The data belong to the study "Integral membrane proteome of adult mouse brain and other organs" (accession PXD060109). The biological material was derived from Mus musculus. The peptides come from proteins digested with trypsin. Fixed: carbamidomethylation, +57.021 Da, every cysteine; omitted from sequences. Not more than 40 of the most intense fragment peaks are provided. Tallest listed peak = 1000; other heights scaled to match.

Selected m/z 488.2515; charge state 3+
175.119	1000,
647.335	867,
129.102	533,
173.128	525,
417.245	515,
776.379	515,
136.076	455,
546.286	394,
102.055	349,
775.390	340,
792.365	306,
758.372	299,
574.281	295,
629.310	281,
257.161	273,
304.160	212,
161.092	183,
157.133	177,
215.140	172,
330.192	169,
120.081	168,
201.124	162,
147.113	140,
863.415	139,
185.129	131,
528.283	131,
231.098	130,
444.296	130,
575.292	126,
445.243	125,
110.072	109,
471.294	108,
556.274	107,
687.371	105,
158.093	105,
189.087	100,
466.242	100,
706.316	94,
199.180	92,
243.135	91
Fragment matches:
y1	175.119
y2	304.160
y3	417.245
y4	546.286
y5	647.335
y6	776.379
b2	189.087
b4	445.243
b5	574.281
b6	687.371
y1-NH3	158.093
y4-H2O	528.283
y6-H2O	758.372
y10-NH3++	629.310
b5-H2O	556.274
a2	161.092
int. EL-CO	215.140
int. ET	231.098
int. EL	243.135
int. KQ	257.161
immonium E	102.055
Candidate: TSKQELETELER (prob. 0.99)
Intensity explained: 61% | Backbone bonds with an ion: 9 of 11 | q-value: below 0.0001 | Protein's organism: Mus musculus | Neutral mass: 1461.733 Da